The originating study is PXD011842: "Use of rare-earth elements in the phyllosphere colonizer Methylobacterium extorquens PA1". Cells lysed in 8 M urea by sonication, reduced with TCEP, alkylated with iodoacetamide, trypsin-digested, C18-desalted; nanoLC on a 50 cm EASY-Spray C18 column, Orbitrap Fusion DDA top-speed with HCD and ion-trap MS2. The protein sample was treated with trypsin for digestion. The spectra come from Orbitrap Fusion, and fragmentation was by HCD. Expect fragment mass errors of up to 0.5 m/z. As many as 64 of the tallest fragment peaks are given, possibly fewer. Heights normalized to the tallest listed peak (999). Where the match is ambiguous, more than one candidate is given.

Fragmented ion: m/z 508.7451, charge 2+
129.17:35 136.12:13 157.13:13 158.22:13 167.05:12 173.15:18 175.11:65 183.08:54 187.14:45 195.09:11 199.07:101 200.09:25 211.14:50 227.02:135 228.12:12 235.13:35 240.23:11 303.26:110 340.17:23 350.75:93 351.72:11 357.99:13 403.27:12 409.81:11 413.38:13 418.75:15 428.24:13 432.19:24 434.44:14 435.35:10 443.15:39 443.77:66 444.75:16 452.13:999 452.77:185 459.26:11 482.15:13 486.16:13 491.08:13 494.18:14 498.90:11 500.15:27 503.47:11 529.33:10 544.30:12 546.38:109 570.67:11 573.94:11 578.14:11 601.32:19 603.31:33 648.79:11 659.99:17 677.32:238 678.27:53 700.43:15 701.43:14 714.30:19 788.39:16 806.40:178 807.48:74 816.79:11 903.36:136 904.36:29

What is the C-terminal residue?
Arginine, symbol R.

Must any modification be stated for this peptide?
No, none.

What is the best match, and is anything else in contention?
IPEMNEQR
Match confidence: very strong

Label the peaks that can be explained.
175.11	y1
183.08	a2
211.14	b2
303.26	y2
340.17	b3
432.19	y3
452.13	y7^2+
546.38	y4
677.32	y5
678.27	y5 M+1
806.40	y6
807.48	y6 M+1
903.36	y7
904.36	y7 M+1

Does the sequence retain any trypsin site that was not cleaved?
No site was missed.

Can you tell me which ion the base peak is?
mz=452.13; ion=y7^2+; description=the last 7 residues (PEMNEQR), charge 2+

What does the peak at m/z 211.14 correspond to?
The ion b2 gives the peak at m/z 211.14; it corresponds to the first 2 residues (IP), charge 1+.

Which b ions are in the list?
b2 and b3.